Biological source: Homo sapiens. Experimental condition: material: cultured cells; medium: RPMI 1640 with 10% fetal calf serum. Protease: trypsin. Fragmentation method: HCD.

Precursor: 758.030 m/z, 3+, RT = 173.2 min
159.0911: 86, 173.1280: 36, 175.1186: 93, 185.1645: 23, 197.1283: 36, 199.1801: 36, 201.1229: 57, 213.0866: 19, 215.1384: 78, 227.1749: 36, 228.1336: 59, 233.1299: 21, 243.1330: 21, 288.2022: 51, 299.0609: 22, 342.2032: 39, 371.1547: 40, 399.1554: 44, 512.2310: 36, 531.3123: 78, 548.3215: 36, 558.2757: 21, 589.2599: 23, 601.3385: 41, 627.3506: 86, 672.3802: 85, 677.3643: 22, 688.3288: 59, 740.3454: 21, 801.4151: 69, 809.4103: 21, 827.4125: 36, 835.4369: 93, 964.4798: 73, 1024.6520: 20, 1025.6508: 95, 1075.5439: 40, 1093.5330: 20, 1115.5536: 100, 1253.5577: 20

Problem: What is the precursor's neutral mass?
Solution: 2271.068 Da, from (m/z − 1.00728) × 3.

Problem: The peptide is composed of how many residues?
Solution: Residues: 20.

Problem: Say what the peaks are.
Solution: y1 = 175.12; y2 = 288.20; y5 = 601.34; y6 = 672.38; y7 = 835.44; y8 = 964.48; y9 = 1093.53; y10 = 1253.56; b4 = 371.15; b6 = 589.26; b7 = 688.33; b8 = 801.42; a3 = 228.13

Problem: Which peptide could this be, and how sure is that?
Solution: PTGDAFVLFAC(cam)EEYAQNALR
Estimated probability: 0.99
Other candidates: n/a

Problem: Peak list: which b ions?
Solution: b4, b6, b7 and b8.

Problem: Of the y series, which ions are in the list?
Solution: y1, y2, y5, y6, y7, y8, y9 and y10.